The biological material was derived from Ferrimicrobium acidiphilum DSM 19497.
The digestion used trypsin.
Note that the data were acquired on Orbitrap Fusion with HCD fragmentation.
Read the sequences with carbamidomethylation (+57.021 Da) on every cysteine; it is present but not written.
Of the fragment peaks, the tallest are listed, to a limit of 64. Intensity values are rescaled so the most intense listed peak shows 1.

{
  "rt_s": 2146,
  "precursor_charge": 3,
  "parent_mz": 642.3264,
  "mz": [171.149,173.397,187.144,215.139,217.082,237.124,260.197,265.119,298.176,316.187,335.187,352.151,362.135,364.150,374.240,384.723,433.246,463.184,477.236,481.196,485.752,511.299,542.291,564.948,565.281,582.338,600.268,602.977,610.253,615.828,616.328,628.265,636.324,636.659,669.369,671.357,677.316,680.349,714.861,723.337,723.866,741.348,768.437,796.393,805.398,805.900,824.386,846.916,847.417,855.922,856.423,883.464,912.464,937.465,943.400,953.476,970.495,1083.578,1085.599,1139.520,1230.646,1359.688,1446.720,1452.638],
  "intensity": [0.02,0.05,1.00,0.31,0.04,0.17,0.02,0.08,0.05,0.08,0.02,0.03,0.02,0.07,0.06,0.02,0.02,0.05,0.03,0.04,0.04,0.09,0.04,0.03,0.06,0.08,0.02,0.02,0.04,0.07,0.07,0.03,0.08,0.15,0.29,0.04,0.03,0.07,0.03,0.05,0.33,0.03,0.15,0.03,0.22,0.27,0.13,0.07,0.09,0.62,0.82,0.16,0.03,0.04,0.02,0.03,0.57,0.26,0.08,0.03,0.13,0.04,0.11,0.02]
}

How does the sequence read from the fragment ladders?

The precursor at m/z 642.3264, charge 3+, has a neutral mass of 1923.957 Da.

Stepping through the y ions from the C-terminus, beginning from water plus a proton (19.018):
y2 260.197: +241.179 = a gap, perhaps K + L/I
y3 374.240: +114.043 = N
y4 511.299: +137.059 = H
y5 582.338: +71.039 = A
y6 669.369: +87.031 = S
y7 768.437: +99.068 = V
y8 883.464: +115.027 = D
y9 970.495: +87.031 = S
y10 1083.578: +113.083 = L/I
y11 1230.646: +147.068 = F
y12 1359.688: +129.042 = maybe E
y13 1446.720: +87.032 = S
Final y -> MH+: 478.24 = an unassigned stretch

b series (read from the N-terminus; start 1.007, a proton):
b2 215.139: +214.132 = a gap, perhaps L/I + T
b3 316.187: +101.048 = T

Joining the ladders at b 316.187 and y 1446.720: 163.06 = Y

Putting the steps together: {214.132}TYS{129.042}FLSDVSAHN{241.179}. This is not a full sequence. Mass does not tell L from I, so L stands for either.

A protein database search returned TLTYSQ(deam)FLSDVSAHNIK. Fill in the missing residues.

The gap of 214.132 is TL, calculated 214.132.
The gap of 129.042 is Q(deam), calculated 129.043.
The gap of 241.179 is IK, calculated 241.179.
Calculated mass 1923.958 Da; observed 1923.957 Da.

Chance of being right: 99%
Peak assignments: 187.144 a2, 215.139 b2, 217.082 internal SQ(deam), 237.124 internal TY-CO, 260.197 y2, 265.119 internal TY, 298.176 b3-H2O, 316.187 b3, 335.187 y6²⁺, 352.151 internal TYS, 364.150 internal SQ(deam)F, 374.240 y3, 384.723 y7²⁺, 477.236 y9-NH3²⁺, 481.196 internal TYSQ(deam), 485.752 y9²⁺, 511.299 y4, 542.291 y10²⁺, 582.338 y5, 615.828 y11²⁺, 616.328 y11²⁺ M+1, 636.324 parent-H2O³⁺, 636.659 parent-H2O³⁺ M+1, 669.369 y6, 677.316 b6-H2O, 680.349 y12²⁺, 714.861 y13-H2O²⁺, 723.866 y13²⁺, 768.437 y7, 796.393 y14-H2O²⁺, 805.398 y14²⁺, 805.900 y14²⁺ M+1, 824.386 b7-H2O, 846.916 y15-H2O²⁺, 847.417 y15-H2O²⁺ M+1, 855.922 y15²⁺, 856.423 y15²⁺ M+1, 883.464 y8, 912.464 y16²⁺, 937.465 b8-H2O, 953.476 y9-NH3, 970.495 y9, 1083.578 y10, 1139.520 b10-H2O, 1230.646 y11, 1359.688 y12, 1446.720 y13